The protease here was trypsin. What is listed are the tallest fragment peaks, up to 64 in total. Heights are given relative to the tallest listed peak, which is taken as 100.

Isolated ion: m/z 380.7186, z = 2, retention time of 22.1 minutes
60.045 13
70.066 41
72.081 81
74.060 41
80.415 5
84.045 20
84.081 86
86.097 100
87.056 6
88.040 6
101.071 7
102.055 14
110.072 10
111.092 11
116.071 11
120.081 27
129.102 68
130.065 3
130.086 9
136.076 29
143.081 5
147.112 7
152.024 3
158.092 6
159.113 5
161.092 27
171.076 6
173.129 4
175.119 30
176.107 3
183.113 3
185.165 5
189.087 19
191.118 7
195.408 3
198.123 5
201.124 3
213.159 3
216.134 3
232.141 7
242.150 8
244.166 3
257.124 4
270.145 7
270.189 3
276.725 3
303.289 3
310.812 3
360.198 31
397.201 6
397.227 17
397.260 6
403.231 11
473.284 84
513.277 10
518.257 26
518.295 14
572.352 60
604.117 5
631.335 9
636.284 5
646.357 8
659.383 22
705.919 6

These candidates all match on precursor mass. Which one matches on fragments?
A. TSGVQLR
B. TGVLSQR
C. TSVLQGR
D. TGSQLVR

TSVLQGR, choice C.

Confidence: very high, 99%
Ion assignments:
m/z 86.097: imm. L/I
m/z 473.284: y4
m/z 72.081: imm. V
m/z 572.352: y5
m/z 74.060: a1
m/z 360.198: y3
m/z 175.119: y1
m/z 161.092: a2
m/z 659.383: y6
m/z 84.045: imm. Q-NH3
m/z 189.087: b2
m/z 60.045: imm. S
m/z 242.150: internal LQ
m/z 270.145: b3-H2O
m/z 101.071: imm. Q
m/z 232.141: y2
m/z 158.092: y1-NH3
m/z 171.076: b2-H2O
m/z 185.165: internal VL-CO
m/z 213.159: internal VL